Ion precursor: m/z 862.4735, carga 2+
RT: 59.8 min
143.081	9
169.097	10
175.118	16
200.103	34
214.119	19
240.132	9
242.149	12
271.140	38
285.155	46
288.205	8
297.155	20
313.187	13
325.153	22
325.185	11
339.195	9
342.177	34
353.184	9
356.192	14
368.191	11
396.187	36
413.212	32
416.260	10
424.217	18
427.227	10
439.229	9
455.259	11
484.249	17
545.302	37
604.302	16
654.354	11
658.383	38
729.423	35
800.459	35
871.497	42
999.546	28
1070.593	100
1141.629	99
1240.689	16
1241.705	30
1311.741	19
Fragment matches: y1 +R = 175.118, y2 +L = 288.205, y3 +Q = 416.260, y4 +E = 545.302, y5 +L = 658.383, y6 +A = 729.423, y7 +A = 800.459, y8 +A = 871.497, y9 +Q = 999.546, y10 +A = 1070.593, y11 +A = 1141.629, y12 +V = 1240.689, y13 +A = 1311.741, b2 +AA = 143.081, b3 +A = 214.119, b4 +Q = 342.177, b5 +A = 413.212, b6 +A = 484.249, b8 +VA = 654.354, b4-NH3 = 325.153, b5-NH3 = 396.187, internal AQ = 200.103, internal QL = 242.149, internal AAQ = 271.140, internal AAVA = 313.187
Proposed sequence: AAAQAAVAAQAAALEQLR - 99%
Molecular formula: C73H126N24O24; Calculated monoisotopic mass: 1722.9377 Da; Matched intensity: 77%; Bonds covered: 16 of 17; Order not shown by the fragments: none

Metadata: Sample origin: Homo sapiens. The data were collected using HCD fragmentation.